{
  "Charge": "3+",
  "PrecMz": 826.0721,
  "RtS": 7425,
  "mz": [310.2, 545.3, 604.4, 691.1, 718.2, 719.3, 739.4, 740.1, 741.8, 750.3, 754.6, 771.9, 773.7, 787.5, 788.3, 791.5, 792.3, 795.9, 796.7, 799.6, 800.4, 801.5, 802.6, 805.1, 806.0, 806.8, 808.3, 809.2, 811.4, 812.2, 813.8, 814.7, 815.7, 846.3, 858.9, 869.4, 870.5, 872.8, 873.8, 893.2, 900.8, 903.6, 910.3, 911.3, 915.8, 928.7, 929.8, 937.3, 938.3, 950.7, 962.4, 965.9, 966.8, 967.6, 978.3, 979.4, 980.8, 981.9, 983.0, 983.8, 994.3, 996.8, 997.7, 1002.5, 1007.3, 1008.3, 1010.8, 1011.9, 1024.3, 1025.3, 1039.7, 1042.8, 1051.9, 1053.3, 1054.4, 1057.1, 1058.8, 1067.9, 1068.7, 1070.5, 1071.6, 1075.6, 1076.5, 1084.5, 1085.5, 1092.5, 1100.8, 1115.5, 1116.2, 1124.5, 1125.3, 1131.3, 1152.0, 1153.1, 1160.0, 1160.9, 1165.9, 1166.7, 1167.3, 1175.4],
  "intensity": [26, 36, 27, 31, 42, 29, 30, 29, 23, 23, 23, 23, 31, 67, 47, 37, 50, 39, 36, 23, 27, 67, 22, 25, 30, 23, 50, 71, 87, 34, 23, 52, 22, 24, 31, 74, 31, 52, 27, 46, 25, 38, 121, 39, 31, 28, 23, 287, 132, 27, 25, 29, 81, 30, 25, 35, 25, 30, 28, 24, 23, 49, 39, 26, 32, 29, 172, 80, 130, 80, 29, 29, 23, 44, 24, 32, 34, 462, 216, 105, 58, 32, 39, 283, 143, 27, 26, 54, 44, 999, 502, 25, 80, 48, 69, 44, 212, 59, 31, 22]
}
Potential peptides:
#1 [Carbamidomethyl]-TALSDIEVIHEDVQGAFYHFK (confidence 80%)
Observed mass: 2475.194 Da
Assignments: b5 545.3, y7 869.4, y7 isotope 870.5, y15++ 910.3, y16++ 966.8, y17++ 1024.3, y18++ 1067.9, y19++ 1124.5, b20++ 1165.9

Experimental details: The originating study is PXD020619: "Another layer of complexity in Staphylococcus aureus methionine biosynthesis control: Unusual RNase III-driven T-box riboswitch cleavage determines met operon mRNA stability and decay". The sample was taken from Staphylococcus aureus subsp. aureus str. Newman. Experimental condition: strain: Newman; material: cells; medium: chemically defined medium without methionine; treatment: methionine addition after methionine deprivation; dose: 10 mM methionine; time: 240 min after methionine addition; method: Orbitrap Elite, label-free. The protease here was trypsin. Ions fragmented via CID. The fragment scans are low resolution (about ±0.5 m/z).